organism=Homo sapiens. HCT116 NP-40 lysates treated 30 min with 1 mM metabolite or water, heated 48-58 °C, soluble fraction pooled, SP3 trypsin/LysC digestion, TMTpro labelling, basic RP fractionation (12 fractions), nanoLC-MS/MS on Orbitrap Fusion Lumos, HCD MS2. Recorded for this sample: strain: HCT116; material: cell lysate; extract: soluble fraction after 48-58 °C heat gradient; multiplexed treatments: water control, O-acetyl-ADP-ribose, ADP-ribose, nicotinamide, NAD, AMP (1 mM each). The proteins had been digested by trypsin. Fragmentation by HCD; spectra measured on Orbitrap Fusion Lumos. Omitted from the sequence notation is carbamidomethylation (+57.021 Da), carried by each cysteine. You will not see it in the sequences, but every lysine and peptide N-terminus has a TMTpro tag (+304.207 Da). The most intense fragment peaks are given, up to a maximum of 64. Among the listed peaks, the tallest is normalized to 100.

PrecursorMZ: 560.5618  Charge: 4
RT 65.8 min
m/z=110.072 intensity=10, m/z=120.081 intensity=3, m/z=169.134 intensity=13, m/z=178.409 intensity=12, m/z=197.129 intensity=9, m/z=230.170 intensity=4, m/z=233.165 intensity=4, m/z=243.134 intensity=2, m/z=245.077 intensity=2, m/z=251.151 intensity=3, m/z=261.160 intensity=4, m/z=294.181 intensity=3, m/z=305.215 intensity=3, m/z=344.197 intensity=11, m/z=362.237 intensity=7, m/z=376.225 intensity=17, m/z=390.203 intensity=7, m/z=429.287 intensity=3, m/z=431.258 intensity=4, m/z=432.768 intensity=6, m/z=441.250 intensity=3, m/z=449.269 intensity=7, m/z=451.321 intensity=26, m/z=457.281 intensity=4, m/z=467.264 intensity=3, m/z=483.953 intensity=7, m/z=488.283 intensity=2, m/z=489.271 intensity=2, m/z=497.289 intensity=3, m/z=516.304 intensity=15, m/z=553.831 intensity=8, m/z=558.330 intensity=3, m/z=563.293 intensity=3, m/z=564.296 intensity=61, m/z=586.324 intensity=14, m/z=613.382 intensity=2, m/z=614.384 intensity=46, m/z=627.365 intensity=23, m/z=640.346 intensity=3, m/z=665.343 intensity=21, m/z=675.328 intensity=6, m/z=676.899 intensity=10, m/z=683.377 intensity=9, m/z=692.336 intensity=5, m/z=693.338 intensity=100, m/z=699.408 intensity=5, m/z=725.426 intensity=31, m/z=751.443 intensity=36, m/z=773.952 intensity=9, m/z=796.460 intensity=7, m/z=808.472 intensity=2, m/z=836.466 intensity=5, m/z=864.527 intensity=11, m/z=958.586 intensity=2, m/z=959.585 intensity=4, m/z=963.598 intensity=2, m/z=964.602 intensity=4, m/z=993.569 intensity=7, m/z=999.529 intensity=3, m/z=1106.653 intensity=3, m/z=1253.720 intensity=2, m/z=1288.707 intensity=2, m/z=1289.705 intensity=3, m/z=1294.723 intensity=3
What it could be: {"GSDEPPVFLEIHYK": "very strong, 99%"}
Modifications: only the fixed ones; Error: -0.0 ppm; Backbone bonds with an ion: 13 of 13; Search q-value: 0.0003; Source protein: Cytosol aminopeptidase (LAP3, P28838); Precursor neutral mass: 2238.218 Da; Stretches of unproven order: none
Assigned peaks: y1 at 451.32; y2 at 614.38; y3 at 751.44; y3²⁺ at 376.23; y3³⁺ at 251.15; y4 at 864.53; y4²⁺ at 432.77; y5 at 993.57; y5²⁺ at 497.29; y6 at 1106.65; y6²⁺ at 553.83; y7 at 1253.72; y7²⁺ at 627.37; y8²⁺ at 676.90; y9²⁺ at 725.43; y9³⁺ at 483.95; y10²⁺ at 773.95; y10³⁺ at 516.30; b1 at 362.24; b2 at 449.27; b3 at 564.30; b4 at 693.34; y5-H2O²⁺ at 488.28; b2-H2O at 431.26; b4-H2O at 675.33; a4 at 665.34; int PV-CO at 169.13; int PV at 197.13; int FL-CO at 233.17; int LE at 243.13; int DE at 245.08; int FL at 261.16; int PPV at 294.18; int PVF at 344.20; int FLE at 390.20; int PPVF at 441.25; int PVFL at 457.28; int VFLE at 489.27; int PVFLE at 586.32; int PPVFLE at 683.38; int PVFLEI at 699.41; imm. H at 110.07; imm. F at 120.08; intact tag at 305.22